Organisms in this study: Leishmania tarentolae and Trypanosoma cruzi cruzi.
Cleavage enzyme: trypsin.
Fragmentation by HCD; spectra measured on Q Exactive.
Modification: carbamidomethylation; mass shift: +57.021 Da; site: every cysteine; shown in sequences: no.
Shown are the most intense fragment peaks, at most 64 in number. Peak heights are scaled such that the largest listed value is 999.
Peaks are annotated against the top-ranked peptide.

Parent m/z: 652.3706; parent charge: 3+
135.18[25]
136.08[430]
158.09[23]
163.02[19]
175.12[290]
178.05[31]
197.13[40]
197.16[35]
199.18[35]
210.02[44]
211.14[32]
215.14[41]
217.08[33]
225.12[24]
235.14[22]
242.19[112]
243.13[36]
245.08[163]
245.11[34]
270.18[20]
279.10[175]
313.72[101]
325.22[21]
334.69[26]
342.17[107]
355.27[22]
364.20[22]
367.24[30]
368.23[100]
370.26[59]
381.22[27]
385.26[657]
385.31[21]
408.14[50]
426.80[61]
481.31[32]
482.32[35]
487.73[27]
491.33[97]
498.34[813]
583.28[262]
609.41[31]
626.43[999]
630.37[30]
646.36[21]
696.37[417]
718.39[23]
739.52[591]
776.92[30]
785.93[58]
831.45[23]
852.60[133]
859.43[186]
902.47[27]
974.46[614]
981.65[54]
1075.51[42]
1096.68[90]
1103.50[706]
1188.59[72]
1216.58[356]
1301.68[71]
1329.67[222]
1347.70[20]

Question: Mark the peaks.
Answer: 175.12: y1, 385.26: y3, 498.34: y4, 626.43: y5, 313.72: y5²⁺, 739.52: y6, 370.26: y6²⁺, 852.60: y7, 426.80: y7²⁺, 981.65: y8, 491.33: y8²⁺, 1096.68: y9, 630.37: y10²⁺, 225.12: b2, 381.22: b3, 583.28: b5, 696.37: b6, 859.43: b7, 974.46: b8, 487.73: b8²⁺, 1103.50: b9, 1216.58: b10, 1329.67: b11, 785.93: b13²⁺, 158.09: y1-NH3, 367.24: y3-H2O, 368.23: y3-NH3, 481.31: y4-NH3, 609.41: y5-NH3, 482.32: y8-H2O²⁺, 364.20: b3-NH3, 776.92: b13-H2O²⁺, 197.13: a2, 1075.51: a9, 1188.59: a10, 1301.68: a11, 646.36: prec-H2O³⁺, 211.14: int LP, 215.14: int EL-CO, 217.08: int DE-CO, 242.19: int LK, 243.13: int EL, 245.08: int DE, 279.10: int YD, 355.27: int LLK, 408.14: int YDE, 136.08: imm Y

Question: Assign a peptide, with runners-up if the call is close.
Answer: (-17.03)-QLRSDIYDELLKLPLR (99%)

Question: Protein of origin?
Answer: Uncharacterized protein (LtaPh_0805500, A0A640KEM1, Leishmania tarentolae), residues 98 to 113.

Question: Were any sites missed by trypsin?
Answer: Yes, 2; the enzyme did not cut after R3 and K12.